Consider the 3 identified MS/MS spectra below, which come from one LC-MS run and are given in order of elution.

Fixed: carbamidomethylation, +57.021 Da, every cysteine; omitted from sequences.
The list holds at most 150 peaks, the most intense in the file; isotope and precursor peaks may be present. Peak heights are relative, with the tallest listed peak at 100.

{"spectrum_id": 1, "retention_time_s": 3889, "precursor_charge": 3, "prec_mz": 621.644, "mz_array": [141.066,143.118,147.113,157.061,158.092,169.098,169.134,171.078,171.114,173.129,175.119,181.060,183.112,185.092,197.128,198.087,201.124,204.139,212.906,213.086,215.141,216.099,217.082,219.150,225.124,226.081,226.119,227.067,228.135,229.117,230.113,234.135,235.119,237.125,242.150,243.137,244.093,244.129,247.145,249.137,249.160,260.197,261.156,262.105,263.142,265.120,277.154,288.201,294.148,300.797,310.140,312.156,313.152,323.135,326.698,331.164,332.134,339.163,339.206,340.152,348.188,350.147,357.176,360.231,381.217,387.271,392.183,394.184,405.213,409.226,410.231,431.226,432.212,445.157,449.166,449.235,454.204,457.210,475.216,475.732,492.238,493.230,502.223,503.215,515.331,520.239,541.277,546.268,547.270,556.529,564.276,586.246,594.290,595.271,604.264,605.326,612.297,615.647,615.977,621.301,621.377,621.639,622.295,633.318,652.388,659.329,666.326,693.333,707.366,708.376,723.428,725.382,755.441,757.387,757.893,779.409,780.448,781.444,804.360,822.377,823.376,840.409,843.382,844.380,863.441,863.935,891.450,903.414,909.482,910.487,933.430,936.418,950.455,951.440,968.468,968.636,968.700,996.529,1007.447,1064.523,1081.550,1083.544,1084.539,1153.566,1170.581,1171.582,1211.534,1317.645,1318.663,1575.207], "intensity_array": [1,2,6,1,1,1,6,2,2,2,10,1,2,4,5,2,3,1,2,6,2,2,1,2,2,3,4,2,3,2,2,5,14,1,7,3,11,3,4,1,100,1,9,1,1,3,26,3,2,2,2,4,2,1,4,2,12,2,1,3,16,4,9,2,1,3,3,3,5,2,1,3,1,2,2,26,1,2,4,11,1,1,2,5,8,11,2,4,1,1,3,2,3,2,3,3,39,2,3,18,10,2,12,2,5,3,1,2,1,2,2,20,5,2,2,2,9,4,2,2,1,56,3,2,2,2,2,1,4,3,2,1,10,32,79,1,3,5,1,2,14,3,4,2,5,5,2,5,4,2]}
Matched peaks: 158.09 is y1-NH3, 175.12 is y1, 235.12 is b2, 288.20 is y2, 326.70 is y5^2, 332.13 is b3-H2O, 350.15 is b3, 387.27 is y3, 515.33 is y4, 546.27 is b5, 547.27 is b5 M+1, 615.65 is prec-H2O^3, 615.98 is prec-NH3^3, 621.64 is prec^3, 652.39 is y5, 659.33 is y12^2, 693.33 is b6, 723.43 is y6, 757.39 is y14^2, 757.89 is y14^2 M+1, 780.45 is y7, 781.44 is y7 M+1, 863.44 is y16^2, 863.94 is y16^2 M+1, 909.48 is y8, 910.49 is y8 M+1, 936.42 is b9-H2O, 996.53 is y9, 1083.54 is y10, 1084.54 is y10 M+1, 1153.57 is y11-NH3, 1170.58 is y11, 1171.58 is y11 M+1, 1211.53 is b12, 1317.65 is y12
Best hit: HPDPVFSSSEGAHQVLR
Posterior probability: 0.99
Alternatives: none in contention

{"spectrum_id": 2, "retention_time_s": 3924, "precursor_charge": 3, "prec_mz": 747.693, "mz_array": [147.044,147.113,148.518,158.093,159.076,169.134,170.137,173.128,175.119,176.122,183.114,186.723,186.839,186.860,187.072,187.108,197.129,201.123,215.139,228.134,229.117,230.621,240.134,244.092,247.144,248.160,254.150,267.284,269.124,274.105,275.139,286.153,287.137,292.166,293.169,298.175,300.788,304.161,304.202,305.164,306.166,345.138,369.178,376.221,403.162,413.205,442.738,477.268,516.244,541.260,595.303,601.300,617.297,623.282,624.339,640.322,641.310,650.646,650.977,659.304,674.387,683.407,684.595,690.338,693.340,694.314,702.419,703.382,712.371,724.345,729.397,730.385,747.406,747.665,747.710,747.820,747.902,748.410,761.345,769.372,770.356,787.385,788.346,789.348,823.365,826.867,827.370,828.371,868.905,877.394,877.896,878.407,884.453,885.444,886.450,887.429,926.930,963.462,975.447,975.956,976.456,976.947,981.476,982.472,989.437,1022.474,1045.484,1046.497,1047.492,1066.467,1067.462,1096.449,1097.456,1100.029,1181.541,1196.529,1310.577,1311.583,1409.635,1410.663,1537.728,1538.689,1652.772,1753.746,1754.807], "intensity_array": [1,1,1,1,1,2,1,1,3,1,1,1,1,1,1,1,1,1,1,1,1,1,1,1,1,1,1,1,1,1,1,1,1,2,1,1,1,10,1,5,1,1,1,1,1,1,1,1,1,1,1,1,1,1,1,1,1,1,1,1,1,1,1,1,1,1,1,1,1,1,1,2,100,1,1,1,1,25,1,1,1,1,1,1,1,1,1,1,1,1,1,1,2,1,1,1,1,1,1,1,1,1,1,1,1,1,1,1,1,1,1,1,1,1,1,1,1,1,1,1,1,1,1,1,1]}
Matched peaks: 147.11 is y1, 230.62 is y4-NH3^2, 248.16 is y2, 275.14 is b2-NH3, 292.17 is b2, 293.17 is b2 M+1, 298.18 is internal PVT, 304.16 is y5-NH3^2, 345.14 is internal TNQ[+0.9840], 376.22 is y3, 477.27 is y4, 541.26 is internal PVTNQ[+0.9840], 624.34 is y5, 693.34 is y17^3, 703.38 is b6, 761.35 is y12-NH3^2, 769.37 is y6-H2O, 770.36 is y6-NH3, 787.39 is y6, 826.87 is y13^2, 877.39 is y14^2, 877.90 is y14^2 M+1, 884.45 is y7, 926.93 is y15^2, 975.45 is y16^2, 975.96 is y16^2 M+1, 976.46 is y16^2 M+2, 1181.54 is y9, 1310.58 is y10, 1311.58 is y10 M+1, 1409.64 is y11, 1538.69 is y12
Best hit: YKPVTNQ[+0.9840]VECHPYFTQTK
Posterior probability: 0.85
Alternatives: YKPVTN[+0.9840]QVECHPYFTQTK, probability 0.10
The site of the modification is ambiguous.

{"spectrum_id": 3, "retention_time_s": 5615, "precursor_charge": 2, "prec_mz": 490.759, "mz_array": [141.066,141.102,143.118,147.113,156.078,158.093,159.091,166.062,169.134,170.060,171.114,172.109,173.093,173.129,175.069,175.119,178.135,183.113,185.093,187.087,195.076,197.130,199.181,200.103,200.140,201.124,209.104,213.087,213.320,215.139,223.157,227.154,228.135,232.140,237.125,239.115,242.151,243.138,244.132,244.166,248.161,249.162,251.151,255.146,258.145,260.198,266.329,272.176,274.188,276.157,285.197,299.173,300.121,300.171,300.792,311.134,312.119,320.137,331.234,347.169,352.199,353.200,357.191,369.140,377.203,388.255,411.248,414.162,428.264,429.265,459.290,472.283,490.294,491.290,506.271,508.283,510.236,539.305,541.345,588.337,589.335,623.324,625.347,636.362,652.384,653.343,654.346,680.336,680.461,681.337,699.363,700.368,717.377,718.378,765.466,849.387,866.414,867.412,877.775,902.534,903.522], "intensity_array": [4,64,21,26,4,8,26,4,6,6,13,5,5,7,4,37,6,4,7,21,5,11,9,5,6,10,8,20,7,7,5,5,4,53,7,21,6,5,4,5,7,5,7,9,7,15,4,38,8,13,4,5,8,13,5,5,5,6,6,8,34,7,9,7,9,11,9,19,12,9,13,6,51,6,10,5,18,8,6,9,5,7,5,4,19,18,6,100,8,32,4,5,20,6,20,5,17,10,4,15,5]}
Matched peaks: 158.09 is y1-NH3, 159.09 is immonium W, 175.12 is y1, 232.14 is y2, 272.18 is a2, 300.17 is b2, 347.17 is y3, 357.19 is b3, 510.24 is y4, 680.34 is y6, 681.34 is y6 M+1, 849.39 is y7-NH3, 866.41 is y7, 867.41 is y7 M+1
Best hit: LWGLYDGR picked at isotope +1
Posterior probability: 0.90
Alternatives: none in contention

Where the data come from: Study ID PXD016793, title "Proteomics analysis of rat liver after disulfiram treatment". The sample under study is from Rattus norvegicus. Conditions of this sample: strain: Sprague-Dawley; material: liver; treatment: disulfiram; dose: 100 mg/kg body weight; medium: standard diet; time: 12 weeks. The digesting enzyme was trypsin. Recorded with HCD fragmentation (instrument: Q Exactive).